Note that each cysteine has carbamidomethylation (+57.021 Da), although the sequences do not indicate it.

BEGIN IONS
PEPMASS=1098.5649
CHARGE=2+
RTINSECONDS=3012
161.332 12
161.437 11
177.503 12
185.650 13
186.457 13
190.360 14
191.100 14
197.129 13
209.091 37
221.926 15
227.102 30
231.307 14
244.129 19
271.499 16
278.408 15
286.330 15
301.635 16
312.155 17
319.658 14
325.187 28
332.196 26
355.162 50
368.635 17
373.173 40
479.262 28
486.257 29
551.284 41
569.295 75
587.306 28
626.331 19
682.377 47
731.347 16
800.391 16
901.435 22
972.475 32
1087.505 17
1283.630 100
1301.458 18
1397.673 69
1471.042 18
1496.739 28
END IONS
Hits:
1) [+42.0106]-TTQLTLVNPVDATSSFFNAK [very likely]
Chemical formula: C98H154N24O33
Precursor error: +1.9 ppm
Share of listed intensity explained: 64%
Ions assigned: y12 (1283.630), b5-H2O (569.295), y13 (1397.673), b3-H2O (355.162), b6-H2O (682.377), b3 (373.173), y9 (972.475), b2-H2O (227.102), b4 (486.257), y4 (479.262), b5 (587.306), y14 (1496.739), y3 (332.196), y8 (901.435), y5 (626.331), PVD internal (312.155), y10 (1087.505), y7 (800.391), PV internal (197.129)

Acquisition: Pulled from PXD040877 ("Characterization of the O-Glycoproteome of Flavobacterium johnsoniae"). In terms of species, the sample is from Flavobacterium johnsoniae UW101. The sample: strain: UW101; extract: SDS-PAGE gel bands, trypsin digest. Proteins were proteolysed with trypsin. Tandem mass spectra were obtained on Orbitrap Fusion Lumos.